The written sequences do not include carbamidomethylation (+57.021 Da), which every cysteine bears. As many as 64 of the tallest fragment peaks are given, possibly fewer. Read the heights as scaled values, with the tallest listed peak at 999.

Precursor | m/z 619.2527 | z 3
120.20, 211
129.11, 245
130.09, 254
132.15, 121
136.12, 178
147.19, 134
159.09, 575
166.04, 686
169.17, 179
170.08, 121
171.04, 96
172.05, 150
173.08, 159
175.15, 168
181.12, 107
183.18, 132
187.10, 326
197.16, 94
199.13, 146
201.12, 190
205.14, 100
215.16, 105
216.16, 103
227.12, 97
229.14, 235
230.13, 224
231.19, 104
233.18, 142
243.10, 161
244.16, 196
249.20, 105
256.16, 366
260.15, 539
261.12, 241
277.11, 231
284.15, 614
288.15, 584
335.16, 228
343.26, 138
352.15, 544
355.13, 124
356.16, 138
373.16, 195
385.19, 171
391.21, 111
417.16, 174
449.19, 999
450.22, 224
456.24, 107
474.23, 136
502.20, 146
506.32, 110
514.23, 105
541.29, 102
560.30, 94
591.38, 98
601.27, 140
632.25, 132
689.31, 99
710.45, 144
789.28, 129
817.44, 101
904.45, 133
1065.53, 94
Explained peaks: y1 +R = 175.15, y8 = 904.45, b2 +NE = 244.16, b2-NH3 = 227.12, b5-NH3 = 601.27
Top hit: NEDVCSCSTDTSEVPR
ID confidence: 90%
Molecular formula: C70H114N22O33S2
Theoretical neutral mass: 1854.7360 Da
Precursor mass error: +0.1 ppm
Share of listed intensity explained: 6%
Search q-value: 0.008
Protein match: Nuclear pore complex protein Nup153 (NUP153, P49790)
Protein positions: 62-77
Species: Homo sapiens
Observed mass: 1854.736 Da
Residues whose order the peaks leave open: N1-E2, D3-S8, T9-P15

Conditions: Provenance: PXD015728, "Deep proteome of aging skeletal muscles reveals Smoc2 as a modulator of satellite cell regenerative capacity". The material is from Homo sapiens. Digestion of the proteins employed trypsin. MS instrument: Orbitrap Fusion Lumos. Expect fragment mass errors of up to 0.5 m/z.